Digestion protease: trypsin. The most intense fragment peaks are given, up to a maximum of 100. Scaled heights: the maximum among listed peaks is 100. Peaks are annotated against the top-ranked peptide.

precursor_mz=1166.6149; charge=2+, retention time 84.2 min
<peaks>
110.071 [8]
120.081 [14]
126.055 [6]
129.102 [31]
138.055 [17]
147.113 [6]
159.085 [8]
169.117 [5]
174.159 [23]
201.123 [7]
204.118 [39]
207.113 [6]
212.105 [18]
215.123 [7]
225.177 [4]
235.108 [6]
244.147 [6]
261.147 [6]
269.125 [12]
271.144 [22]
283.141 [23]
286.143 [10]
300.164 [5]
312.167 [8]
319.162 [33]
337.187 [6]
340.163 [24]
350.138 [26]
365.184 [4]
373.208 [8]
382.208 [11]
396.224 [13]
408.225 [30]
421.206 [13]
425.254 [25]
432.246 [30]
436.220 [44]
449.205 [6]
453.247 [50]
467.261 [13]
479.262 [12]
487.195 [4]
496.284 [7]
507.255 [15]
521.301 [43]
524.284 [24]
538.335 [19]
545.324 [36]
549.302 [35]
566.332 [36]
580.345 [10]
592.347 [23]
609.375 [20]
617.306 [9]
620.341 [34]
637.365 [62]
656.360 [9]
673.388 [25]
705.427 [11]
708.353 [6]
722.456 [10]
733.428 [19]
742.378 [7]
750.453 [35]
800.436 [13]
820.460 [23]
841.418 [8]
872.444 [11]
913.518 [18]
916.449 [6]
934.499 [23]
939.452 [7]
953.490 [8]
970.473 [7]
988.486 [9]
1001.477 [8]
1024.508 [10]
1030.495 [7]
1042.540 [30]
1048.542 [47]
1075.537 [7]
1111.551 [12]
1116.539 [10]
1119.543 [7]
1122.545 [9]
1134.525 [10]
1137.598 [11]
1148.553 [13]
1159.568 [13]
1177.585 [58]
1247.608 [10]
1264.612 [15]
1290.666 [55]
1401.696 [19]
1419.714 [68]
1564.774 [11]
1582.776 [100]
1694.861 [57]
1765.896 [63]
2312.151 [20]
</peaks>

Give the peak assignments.
147.113,y1
319.162,y3
432.246,y4
545.324,y5
673.388,y6
820.460,y7
934.499,y8
1048.542,y9
1177.585,y10
1290.666,y11
1419.714,y12
1582.776,y13
382.208,b4
453.247,b5
566.332,b6
637.365,b7
750.453,b8
913.518,b9
129.102,y1-H2O
656.360,y6-NH3
1159.568,y10-H2O
1401.696,y12-H2O
1564.774,y13-H2O
365.184,b4-NH3
436.220,b5-NH3
549.302,b6-NH3
620.341,b7-NH3
733.428,b8-NH3
425.254,a5
538.335,a6
609.375,a7
722.456,a8
212.105,internal-PN
269.125,internal-GPN
283.141,internal-PNA
340.163,internal-GPNA
396.224,internal-PNAL
467.261,internal-PNALA
580.345,internal-PNALAL
120.081,imm. F

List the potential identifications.
LGPNALALYEIENNFQLLDGK - 0.99